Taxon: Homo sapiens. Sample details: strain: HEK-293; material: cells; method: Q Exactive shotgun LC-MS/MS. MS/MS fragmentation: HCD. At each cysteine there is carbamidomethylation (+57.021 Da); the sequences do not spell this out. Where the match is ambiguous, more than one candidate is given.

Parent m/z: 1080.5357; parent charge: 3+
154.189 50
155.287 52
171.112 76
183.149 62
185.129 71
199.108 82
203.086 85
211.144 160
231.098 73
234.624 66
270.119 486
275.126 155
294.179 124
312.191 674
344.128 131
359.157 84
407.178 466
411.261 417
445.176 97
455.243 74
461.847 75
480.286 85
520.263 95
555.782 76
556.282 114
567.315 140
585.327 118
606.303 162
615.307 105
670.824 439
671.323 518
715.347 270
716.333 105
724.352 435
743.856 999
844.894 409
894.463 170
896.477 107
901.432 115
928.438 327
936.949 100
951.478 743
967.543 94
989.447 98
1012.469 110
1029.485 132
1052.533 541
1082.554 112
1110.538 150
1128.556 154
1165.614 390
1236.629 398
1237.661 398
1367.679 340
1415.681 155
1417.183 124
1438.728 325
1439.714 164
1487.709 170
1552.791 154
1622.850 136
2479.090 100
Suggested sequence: TPLVSSPMDTVTEAGMAIAMALTGGIGFIHHN [0.95]
Mods: none; Elemental formula: C141H227N37O44S3; Calculated mass: 3238.5825 Da; Precursor mass error: +0.9 ppm; Protein match: Inosine-5'-monophosphate dehydrogenase 2 (IMPDH2, P12268); Location: 63-94; Measured neutral mass: 3238.585 Da; Order taken from the database: T1-P2, P7-D9, T12-M16, A17-I18, G25-I26, G27-F28, H31-N32
Peak identities:
270.119 → y2
407.178 → y3
520.263 → y4
724.352 → y6
894.463 → y8
951.478 → y9
1052.533 → y10
1165.614 → y11
1236.629 → y12
1367.679 → y13
1438.728 → y14
1622.850 → y16
199.108 → b2
312.191 → b3
411.261 → b4
585.327 → b6
928.438 → b9
1029.485 → b10
1128.556 → b11
294.179 → b3-H2O
480.286 → b5-H2O
567.315 → b6-H2O
1110.538 → b11-H2O
171.112 → a2
183.149 → int PL-CO
185.129 → int AI
203.086 → int MA
211.144 → int PL
231.098 → int TE
275.126 → int HH
344.128 → int PMD
359.157 → int TEAG
445.176 → int PMDT
455.243 → int GFIH